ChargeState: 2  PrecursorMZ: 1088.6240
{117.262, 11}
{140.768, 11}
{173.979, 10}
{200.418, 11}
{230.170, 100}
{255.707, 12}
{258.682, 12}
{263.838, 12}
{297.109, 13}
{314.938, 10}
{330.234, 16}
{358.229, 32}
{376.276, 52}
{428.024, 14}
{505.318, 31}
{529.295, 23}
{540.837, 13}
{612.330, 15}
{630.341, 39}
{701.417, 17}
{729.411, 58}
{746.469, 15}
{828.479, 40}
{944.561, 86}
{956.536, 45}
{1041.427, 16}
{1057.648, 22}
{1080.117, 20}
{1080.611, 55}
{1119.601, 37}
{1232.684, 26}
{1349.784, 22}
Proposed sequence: [TMT6plex]-QNGTVVQYLPTLQEK[TMT6plex]
Posterior probability: 99%
Modified residues: a TMT 6/10/11-plex tag on the N-terminus and a TMT 6/10/11-plex tag on K15
Elemental formula: C92[13C]8H164N22[15N]2O29
Theoretical neutral mass: 2175.2305 Da
Explained intensity: 75%
Cleavages seen: 11 of 14
Measured neutral mass: 2175.233 Da
Residues the ladder does not order: N2-G3, P10-T11, L12-Q13
Marked peaks:
230.170 → tag ion
330.234 → a1
358.229 → b1
376.276 → y1
505.318 → y2
529.295 → b3
612.330 → b4-H2O
630.341 → b4
701.417 → a5
729.411 → b5
746.469 → y4
828.479 → b6
944.561 → y6
956.536 → b7
1057.648 → y7
1080.117 → p-NH3(2+)
1119.601 → b8
1232.684 → b9

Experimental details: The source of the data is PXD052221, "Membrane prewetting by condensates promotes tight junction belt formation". The specimen is from Canis lupus familiaris. Sample details: strain: MDCK-II. The enzyme used for digestion was trypsin. Run on Orbitrap Fusion Lumos.